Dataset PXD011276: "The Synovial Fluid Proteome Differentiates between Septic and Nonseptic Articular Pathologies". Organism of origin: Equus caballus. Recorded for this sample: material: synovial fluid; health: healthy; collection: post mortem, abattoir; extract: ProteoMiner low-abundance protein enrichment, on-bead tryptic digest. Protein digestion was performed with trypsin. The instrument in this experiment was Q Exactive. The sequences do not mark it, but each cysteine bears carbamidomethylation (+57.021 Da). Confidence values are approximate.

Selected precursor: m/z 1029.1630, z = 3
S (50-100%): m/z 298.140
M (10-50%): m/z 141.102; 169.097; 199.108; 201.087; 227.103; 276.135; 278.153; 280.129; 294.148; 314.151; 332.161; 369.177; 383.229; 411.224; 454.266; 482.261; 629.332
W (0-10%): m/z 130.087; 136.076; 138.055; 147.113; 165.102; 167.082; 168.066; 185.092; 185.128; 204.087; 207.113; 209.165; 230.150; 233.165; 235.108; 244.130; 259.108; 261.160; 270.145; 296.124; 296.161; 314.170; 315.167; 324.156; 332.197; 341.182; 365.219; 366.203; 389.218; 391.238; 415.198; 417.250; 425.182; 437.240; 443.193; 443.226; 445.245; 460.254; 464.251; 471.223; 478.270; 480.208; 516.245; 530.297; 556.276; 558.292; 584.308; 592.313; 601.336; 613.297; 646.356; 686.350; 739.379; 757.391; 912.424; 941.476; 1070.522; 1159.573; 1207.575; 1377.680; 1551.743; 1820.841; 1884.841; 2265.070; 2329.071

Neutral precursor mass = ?
Mass (neutral) 3084.467 Da, computed as (m/z − 1.00728) × 3.

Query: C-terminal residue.
Lysine, symbol K.

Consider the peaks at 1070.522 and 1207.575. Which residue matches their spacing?
Delta = 137.053; match: histidine (H) (residue mass 137.059).

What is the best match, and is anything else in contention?
APEALFQPSFLGM[Oxidation]ESSGIHETTFNSIMK, confident, 99%

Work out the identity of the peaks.
y1-NH3 (130.087), a2 (141.102), y1 (147.113), internal PS-H2O (167.082), b2 (169.097), internal PS (185.092), internal AL (185.128), internal PE-CO (199.108), internal EA (201.087), internal SF-CO (207.113), internal PE (227.103), internal LF-CO (233.165), internal SF (235.108), internal LF (261.160), a3 (270.145), internal FQ (276.135), y2 (278.153), b3-H2O (280.129), internal EAL-H2O (296.161), b3 (298.140), internal PSF-H2O (314.151), internal EAL (314.170), internal NSI (315.167), internal PSF (332.161), internal ALF (332.197), a4 (341.182), b4 (369.177), internal LFQ (389.218), y3 (391.238), internal PEAL (411.224), internal PSFL (445.245), a5 (454.266), y4-H2O (460.254), b5-H2O (464.251), y4 (478.270), b5 (482.261), internal PEALF (558.292), y5 (592.313), a6 (601.336), b6 (629.332), internal PEALFQ (686.350), y6 (739.379), b7 (757.391), b9 (941.476), y9 (1070.522), y10 (1207.575), y12 (1377.680), y14 (1551.743), y17-CH4SO (1820.841), y17 (1884.841), y21 (2329.071)

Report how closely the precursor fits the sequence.
The theoretical m/z is 1029.1597, which gives an error of +3.2 ppm.